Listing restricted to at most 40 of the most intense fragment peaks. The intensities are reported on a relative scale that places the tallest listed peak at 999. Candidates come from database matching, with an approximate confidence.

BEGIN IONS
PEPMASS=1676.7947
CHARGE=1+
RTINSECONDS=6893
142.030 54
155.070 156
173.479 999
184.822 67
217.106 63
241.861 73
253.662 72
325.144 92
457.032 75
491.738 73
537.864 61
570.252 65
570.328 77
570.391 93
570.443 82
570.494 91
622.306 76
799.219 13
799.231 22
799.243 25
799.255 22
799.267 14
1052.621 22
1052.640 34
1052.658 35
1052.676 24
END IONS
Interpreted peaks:
m/z 622.306: b5
Ranking: {"NLHAWEM[Oxidation]KPYAVMA": "45%", "NLHAWEMKPYAVM[Oxidation]A": "15%"}
Same sequence; the site is what is uncertain.

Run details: The specimen is from Homo sapiens. The study characterises the HLA class I immunopeptidome of an Ewing sarcoma cell line expressing HLA-A*02:01 to find presented epitopes of the tumour-associated antigen LOXHD1. Cells were analysed before and after interferon gamma exposure, and the eluted peptides were fractionated into pools before LC-MS. Sample details: run type: fraction series; strain: SK-N-MC expressing HLA-A*02:01; material: cells; health: Ewing sarcoma; treatment: untreated; extract: HLA class I peptides (bb7.2 immunoprecipitation); fraction: 10. No protease digestion was performed before the peptides were measured. Source instrument: Orbitrap Fusion.